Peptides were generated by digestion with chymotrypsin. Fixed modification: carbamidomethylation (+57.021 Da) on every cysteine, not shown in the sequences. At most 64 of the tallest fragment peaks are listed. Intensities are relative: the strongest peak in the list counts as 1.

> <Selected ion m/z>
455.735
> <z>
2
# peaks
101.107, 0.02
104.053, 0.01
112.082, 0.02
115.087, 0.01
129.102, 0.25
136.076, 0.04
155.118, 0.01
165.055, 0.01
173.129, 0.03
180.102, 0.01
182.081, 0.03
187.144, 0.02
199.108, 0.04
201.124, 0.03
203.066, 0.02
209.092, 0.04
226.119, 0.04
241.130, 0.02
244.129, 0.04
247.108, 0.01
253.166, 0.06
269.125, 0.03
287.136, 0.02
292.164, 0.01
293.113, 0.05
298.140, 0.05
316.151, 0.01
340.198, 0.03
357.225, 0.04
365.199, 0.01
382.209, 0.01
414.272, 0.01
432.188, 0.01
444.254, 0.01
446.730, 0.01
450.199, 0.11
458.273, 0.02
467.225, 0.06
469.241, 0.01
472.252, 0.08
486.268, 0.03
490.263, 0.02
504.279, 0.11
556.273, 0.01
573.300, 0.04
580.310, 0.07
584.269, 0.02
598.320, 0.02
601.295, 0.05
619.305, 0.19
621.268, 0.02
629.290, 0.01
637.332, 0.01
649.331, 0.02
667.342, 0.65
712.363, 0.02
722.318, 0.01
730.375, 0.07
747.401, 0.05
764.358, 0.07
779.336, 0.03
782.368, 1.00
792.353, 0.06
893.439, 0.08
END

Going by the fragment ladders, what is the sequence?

Taking the precursor at m/z 455.735 with its charge of 2+, we get a neutral mass of 909.455 Da.

For the y series, read from the C-terminus and start from water plus a proton (19.018):
y1 182.081: +163.063 = Y
y3 467.225: +285.144 = possibly E + R, or V + W (order not shown)
y4 580.310: +113.085 = L/I
y5 667.342: +87.032 = S
y6 782.368: +115.026 = D
Step from the last y ion to MH+: 128.09 = K

So far the sequence reads KDSL[gap 285.144]Y, with masses in place of the unread parts. I and L are not distinguished.

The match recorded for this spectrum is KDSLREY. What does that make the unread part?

285.144 Da is RE, whose residues add up to 285.144.
Its calculated mass is 909.456 Da, and the precursor gives 909.455.

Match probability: 99%
Peak identities: 182.081 (y1), 467.225 (y3), 580.310 (y4), 667.342 (y5), 782.368 (y6), 244.129 (b2), 365.199 (b6++), 293.113 (y2-H2O), 450.199 (y3-NH3), 649.331 (y5-H2O), 764.358 (y6-H2O), 226.119 (b2-H2O), 292.164 (b5-NH3++), 712.363 (b6-NH3), 101.107 (a1), 446.730 (prec-H2O++), 173.129 (internal SL-CO), 201.124 (internal SL), 203.066 (internal DS), 298.140 (internal DSL-H2O), 316.151 (internal DSL), 357.225 (internal SLR), 472.252 (internal DSLR), 486.268 (internal SLRE), 136.076 (Y immonium)